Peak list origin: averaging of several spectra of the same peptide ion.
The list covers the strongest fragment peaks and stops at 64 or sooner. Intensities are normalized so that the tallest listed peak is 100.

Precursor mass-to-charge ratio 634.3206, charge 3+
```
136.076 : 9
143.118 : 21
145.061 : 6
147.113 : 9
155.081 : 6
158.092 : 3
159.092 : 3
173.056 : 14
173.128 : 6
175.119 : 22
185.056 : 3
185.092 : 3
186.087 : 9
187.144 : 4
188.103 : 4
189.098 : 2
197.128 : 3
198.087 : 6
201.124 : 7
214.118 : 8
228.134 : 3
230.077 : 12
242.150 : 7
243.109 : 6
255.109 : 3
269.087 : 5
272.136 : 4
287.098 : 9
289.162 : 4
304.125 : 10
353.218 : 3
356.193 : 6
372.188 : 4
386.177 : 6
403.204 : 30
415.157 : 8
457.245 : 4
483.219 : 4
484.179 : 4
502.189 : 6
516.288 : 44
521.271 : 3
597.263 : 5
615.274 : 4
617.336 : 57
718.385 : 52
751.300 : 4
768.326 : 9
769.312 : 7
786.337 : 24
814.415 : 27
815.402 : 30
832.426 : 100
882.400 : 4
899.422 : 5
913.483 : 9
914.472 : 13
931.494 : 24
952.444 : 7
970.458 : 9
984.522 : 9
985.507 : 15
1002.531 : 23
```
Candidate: DGGGQSLNGLAVNTTLNNR
ID confidence: 0.99
PTMs: none
Molecular formula: C76H129N27O30
Explained intensity: 87%
Cleavages seen: 16 of 18
Stretches of unproven order: D1-G2, N8-G9
Peaks accounted for: 832.43 (y7) | 617.34 (y5) | 718.39 (y6) | 516.29 (y4) | 815.40 (y7-NH3) | 403.20 (y3) | 814.42 (y7-H2O) | 931.49 (y8) | 786.34 (b9) | 1002.53 (y9) | 175.12 (y1) | 985.51 (y9-NH3) | 173.06 (b2) | 914.47 (y8-NH3) | 230.08 (b3) | 913.48 (y8-H2O) | 768.33 (b9-H2O) | 287.10 (b4) | 984.52 (y9-H2O) | 186.09 (int GQ) | 970.46 (b11) | 415.16 (b5) | 214.12 (int VN) | 242.15 (int GLA) | 769.31 (b9-NH3) | 201.12 (int SL) | 952.44 (b11-H2O) | 356.19 (int NGLA) | 145.06 (a2) | 173.13 (int SL-CO) | 386.18 (y3-NH3) | 502.19 (b6) | 243.11 (int GGQ) | 597.26 (b7-H2O) | 269.09 (b4-H2O) | 899.42 (b10) | 615.27 (b7) | 882.40 (b10-NH3) | 272.14 (y2-NH3) | 289.16 (y2) | 457.25 (y8-H2O 2+) | 484.18 (b6-H2O) | 372.19 (int SLNG) | 158.09 (y1-NH3) | 228.13 (int LN)

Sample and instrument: Organism(s): Escherichia coli. The peptide ions were fragmented by HCD.